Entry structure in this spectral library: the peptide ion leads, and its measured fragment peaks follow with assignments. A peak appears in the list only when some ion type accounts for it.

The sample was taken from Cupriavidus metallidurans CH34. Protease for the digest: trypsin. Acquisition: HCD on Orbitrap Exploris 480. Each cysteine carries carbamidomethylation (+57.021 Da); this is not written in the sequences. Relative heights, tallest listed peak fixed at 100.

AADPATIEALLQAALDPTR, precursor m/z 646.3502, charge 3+
984.5533/12 = y9
871.4690/32 = y8
854.4365/12 = y8-NH3
840.4075/15 = b9
769.3716/11 = b8
743.4042/41 = y7
697.3878/5 = y13-NH3 2+
672.3669/35 = y6
640.3318/9 = b7
601.3319/15 = y5
584.3039/7 = y5-NH3
583.3156/12 = y5-H2O
488.2463/14 = y4
373.2190/100 = y3
356.1942/11 = y3-NH3
355.2338/6 = LLQ internal
270.1454/11 = PAT internal
258.1084/11 = b3
252.1355/7 = PAT-H2O internal
243.1334/30 = IE internal
242.1496/11 = LQ internal
215.1384/9 = TI internal
200.1025/7 = QA internal
187.1441/8 = TI-CO internal
175.1190/85 = y1
172.1097/5 = QA-CO internal
169.0972/12 = PA internal
158.0929/10 = y1-NH3
Match confidence: 99%

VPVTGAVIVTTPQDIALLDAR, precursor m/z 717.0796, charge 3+
1111.6006/100 = y10
886.4958/66 = y8
771.4755/41 = y7
737.4581/58 = b8
658.3892/68 = y6
624.3690/79 = b7
587.3486/36 = y5
556.3112/40 = y10 2+
525.3038/63 = b6
246.1552/98 = y2
197.1287/57 = b2
175.1191/36 = y1
169.1337/49 = a2
Match confidence: 99%

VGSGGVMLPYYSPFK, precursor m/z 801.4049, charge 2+
1193.5867/36 = b12-H2O
1145.5853/28 = y9
1014.5379/26 = y8
901.4428/100 = y7
641.3286/16 = y5
478.2671/36 = y4
391.2370/57 = y3
358.1678/31 = b5
340.1604/15 = b5-H2O
330.1761/21 = a5
226.1187/53 = b3-H2O
157.0963/33 = b2
Match confidence: 99%

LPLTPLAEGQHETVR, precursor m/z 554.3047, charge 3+
1236.6268/19 = y11
1139.5793/19 = y10
1026.4943/50 = y9
1009.4721/4 = y9-NH3
955.4568/32 = y8
938.4280/3 = y8-NH3
826.4148/34 = y7
769.3956/6 = y6
735.3798/4 = b14-NH3 2+
725.8859/3 = y13 2+
716.8802/3 = y13-H2O 2+
669.3433/26 = y12 2+
641.3353/21 = y5
618.8192/76 = y11 2+
610.3117/6 = y11-NH3 2+
609.8168/5 = y11-H2O 2+
570.2934/19 = y10 2+
513.7515/28 = y9 2+
504.2756/13 = y4
478.2337/7 = y8 2+
425.2755/5 = b4
413.7068/6 = y7 2+
411.2231/7 = PLAE internal
383.2302/7 = TPLA internal
375.2341/10 = y3
324.2264/4 = b3
321.1724/8 = y5 2+
312.1912/30 = PLT internal
306.2172/4 = b3-H2O
294.1807/13 = PLT-H2O internal
282.1808/13 = PLA internal
215.1385/9 = LT internal
211.1437/82 = b2
201.1233/5 = TV internal
201.0873/3 = AE internal
199.1076/6 = TP internal
187.1442/6 = LT-CO internal
185.1282/4 = LA internal
183.1489/100 = a2
181.0974/3 = TP-H2O internal
175.1186/19 = y1
173.1287/3 = TV-CO internal
173.0913/3 = AE-CO internal
171.1122/8 = TP-CO internal
158.0929/4 = y1-NH3
Match confidence: 99%

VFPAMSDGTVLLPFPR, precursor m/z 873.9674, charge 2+
1500.7771/49 = y14
1403.7340/43 = y13
1332.6957/73 = y12
1314.7087/36 = y12-H2O
1201.6508/100 = y11
1114.6289/47 = y10
999.5923/71 = y9
841.5400/30 = y7
742.4558/39 = y6
629.3741/34 = y5
516.2964/81 = y4
502.1961/24 = PAMSD internal
300.1365/24 = PAM internal
247.1446/26 = b2
219.1490/37 = a2
175.1187/52 = y1
Match confidence: 99%